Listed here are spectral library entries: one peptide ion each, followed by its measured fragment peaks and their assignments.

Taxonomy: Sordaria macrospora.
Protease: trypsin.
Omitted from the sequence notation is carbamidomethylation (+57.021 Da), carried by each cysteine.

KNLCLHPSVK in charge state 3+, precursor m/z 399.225
84.078 100
86.097 16 imm(L/I)
86.817 1
88.040 4
91.101 1
100.841 1
101.096 2
101.108 1 a_1
110.071 45 imm(H)
116.016 1
126.410 1
126.424 1
126.433 2
126.451 2
129.055 2
129.102 50 y_1-H2O
130.086 21 y_1-NH3
133.043 7 imm(C(cam))
136.076 1
139.087 1
147.065 1
147.113 19 y_1
155.118 2
157.097 2 int. PS-CO
159.113 2
167.081 6 int. PS-H2O
175.016 2
181.098 1
183.113 4
185.092 8 int. PS
198.453 3
199.072 8
200.139 18 int. NL-CO
215.637 7 y_4²⁺
221.102 2
223.155 2 int. LH-CO
226.117 6 b_2-NH3
228.135 4 int. NL
235.119 3 int. HP
246.128 2 int. LC-CO
246.181 8 y_2
248.114 3
249.098 4
251.152 2 int. LH
256.166 1
266.150 8
274.122 5 int. LC
284.162 2 y_5²⁺
299.163 2
302.169 2
304.143 1
315.202 2 y_3-H2O
333.211 11 y_3
339.203 2 b_3-NH3
356.229 2 b_3
361.194 6
369.710 3
375.195 2 b_6-NH3²⁺
376.391 1
381.151 5
382.137 6
383.706 3 b_6²⁺
388.166 5 int. NLC
393.547 5 precursor-NH3³⁺
408.222 2
411.181 2 int. CLH
412.257 5 y_4-H2O
420.724 2 y_7²⁺
430.265 48 y_4
458.227 3
461.747 2
475.751 1 b_8²⁺
477.264 2 y_8²⁺
499.232 7 b_4-NH3
516.263 2 b_4
524.266 2 int. LCLH
525.773 2 y_9-NH3²⁺
534.284 3 y_9²⁺
538.333 2
549.314 7 y_5-H2O
553.043 2
567.319 8 y_5
610.314 2
612.316 8 b_5-NH3
629.346 10 b_5
638.304 2
680.413 12 y_6
694.328 2
708.350 2
738.396 2
766.403 12 b_6
822.407 2
840.433 21 y_7
850.430 2
932.475 14 b_8-H2O
1099.999 2
1136.060 2
P(correct): 0.99

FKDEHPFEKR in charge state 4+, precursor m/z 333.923
95.421 4
110.071 21 imm(H)
120.081 100 imm(F)
126.431 6
126.450 12
126.466 7
129.102 22
173.129 9
175.119 12 y_1
193.137 5
217.133 5
234.945 5
249.101 6
255.976 7
301.838 12
303.212 9 y_2
305.067 5
315.875 10
328.877 5
338.692 11 y_5²⁺
432.258 13 y_3
579.325 27 y_4
676.379 30 y_5
899.667 8
905.498 11
P(correct): 0.99

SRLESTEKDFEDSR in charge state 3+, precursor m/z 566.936
120.081 6 imm(F)
129.066 3
129.102 47
139.087 1
146.093 3
158.092 4 y_1-NH3
166.050 10
172.109 1
175.119 13 y_1
183.076 20
197.058 1
199.107 2
200.103 28
212.103 2
227.115 8 b_2-NH3
235.109 7 int. DF-CO
239.114 3
240.098 9
240.133 11
243.134 1 int. LE
245.125 3 y_2-NH3
257.124 5
262.151 100 y_2
263.104 3 int. DF
277.121 1 int. FE
311.134 2
328.162 4
351.129 3
357.225 3 b_3
368.154 7
377.178 10 y_3
392.145 1 int. DFE
393.732 6
430.287 3
440.182 2
448.709 6 y_7²⁺
458.258 5
486.266 17 b_4
493.773 13
494.583 8
497.201 1
504.224 2 y_8-H2O²⁺
505.751 2
506.220 17 y_4
523.760 22 b_9²⁺
549.285 1
549.601 2
555.283 6 b_5-H2O
558.293 14
573.299 11 b_5
574.287 1
583.294 2
597.293 6 b_10²⁺
613.317 5
613.806 10
630.325 7
635.267 6
646.348 6 a_6
653.289 53 y_5
656.340 18 b_6-H2O
673.374 1
674.347 23 b_6
677.838 8
710.321 5 b_12-H2O²⁺
728.325 2
741.870 26
751.287 2 y_6-NH3
759.358 5
768.315 78 y_6
769.304 10
769.454 2
775.394 24 a_7
785.375 5 b_7-H2O
786.450 2
797.380 6 y_13-H2O²⁺
803.388 69 b_7
805.896 18
814.411 2
820.415 15
896.409 15 y_7
898.469 2
931.484 12 b_8
969.503 3
1025.448 4 y_8
1028.498 14 b_9-H2O
1046.509 5 b_9
1098.546 1
1226.613 2
1243.637 33
1336.659 4
1353.666 20
1371.699 39
1437.647 25 b_12
1464.720 15
1481.729 52
1499.758 97
1609.796 10
1680.765 7
1698.790 65 precursor
1712.472 2
P(correct): 0.99

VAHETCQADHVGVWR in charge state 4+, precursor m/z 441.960
133.043 13 imm(C(cam))
136.075 6
143.118 4 a_2
147.113 2
158.092 3 y_1-NH3
159.113 2
166.053 4
171.075 5
171.113 2 b_2
175.119 16 y_1
181.108 7 int. AH-CO
182.045 3
187.108 4
192.077 7
199.072 3
204.134 3
209.103 28 int. AH
209.138 5 int. HV-CO
219.174 9
225.098 3 int. DH-CO
235.075 6
237.134 3 int. HV
253.093 7 int. DH
257.197 10
263.069 2
267.109 6 int. HE
289.095 2 int. CQ
301.838 2
306.119 4
307.671 4
308.171 12 b_3
309.156 2
317.175 6
320.188 2
324.129 10 int. ADH
327.146 2
335.652 5
338.145 8 int. AHE
341.194 5
344.171 8 y_2-NH3
350.145 2
352.163 3 int. DHV
356.180 25
358.162 2
361.198 11 y_2
382.196 3
407.166 7
414.247 3
420.882 3
421.182 5
423.198 3 int. ADHV
435.161 8
437.215 9 b_4
438.737 9
439.189 5
456.219 5
460.266 4 y_3
488.273 2
506.236 3
510.263 4 a_5
517.289 100 y_4
519.280 2
520.249 7 b_5-H2O
522.783 2
525.268 6 y_9-H2O²⁺
526.906 4
531.788 6
532.579 3
537.275 3
538.263 11 b_5
555.288 16
556.260 2
584.825 2
591.249 2
597.263 3
605.302 5
614.399 20
616.355 44 y_5
656.304 2 y_11-NH3²⁺
692.353 11
698.296 3 b_6
711.818 2
712.307 2
721.319 2
729.831 2
753.414 34 y_6
763.386 6
842.316 2
868.446 11 y_7
869.433 3
876.463 4
921.462 3 y_8-H2O
939.471 21 y_8
1012.404 2 b_9
1050.519 26 y_9-NH3
1101.520 8
1210.553 3 y_10-NH3
1457.651 4 y_12
1630.714 4
1648.734 10 y_14-NH3
P(correct): 0.99

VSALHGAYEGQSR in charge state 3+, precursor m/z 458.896
101.071 1 imm(Q)
102.055 2 imm(E)
110.072 55 imm(H)
112.087 1 imm(R-NH3)
120.081 6
126.450 2
129.103 9
130.086 1
136.076 10 imm(Y)
141.102 2
143.118 3
147.113 3
158.093 2 y_1-NH3
159.076 6 int. SA
159.113 15 a_2
166.061 1
169.097 2 b_2-H2O
173.128 2
175.119 10 y_1
187.108 8 b_2
187.144 7
195.088 7 int. HG
196.512 4
201.124 2
208.073 1
223.155 3 int. LH-CO
225.043 2
225.097 3
234.123 1
245.124 2 y_2-NH3
248.113 1
251.150 7 int. LH
260.197 2
261.155 4
262.151 4 y_2
266.125 3 int. HGA
283.213 8
286.151 1
293.112 1 int. YE
301.793 2
322.188 4 int. ALH
364.200 1
373.186 1 y_3-NH3
379.210 2 int. ALHG
381.224 9
386.210 2
390.209 6 y_3
409.219 10 int. SALH
413.176 1
416.167 1
421.164 1
427.266 3
430.157 3
444.187 1
447.230 30 y_4
449.724 4
450.247 1
465.863 2
466.239 5
484.238 2 b_10-H2O²⁺
498.238 1
502.731 57 y_9²⁺
508.291 2 b_5
509.285 3
523.261 1
537.278 18
541.752 5
558.244 2
559.273 7 y_10²⁺
576.275 17 y_5
585.777 1
587.806 1
607.346 7
636.346 3 b_7
668.331 2
671.325 2
700.341 3
739.337 18 y_6
777.366 2
799.405 1 b_8
810.381 16 y_7
811.364 1
829.381 3
849.385 2 y_8-H2O
850.371 2 y_8-NH3
867.396 100 y_8
974.054 1
986.444 5 y_9-H2O
1004.450 21 y_9
1117.546 2 y_10
1188.569 9 y_11
1257.587 8 y_12-H2O
1275.608 55 y_12
P(correct): 0.99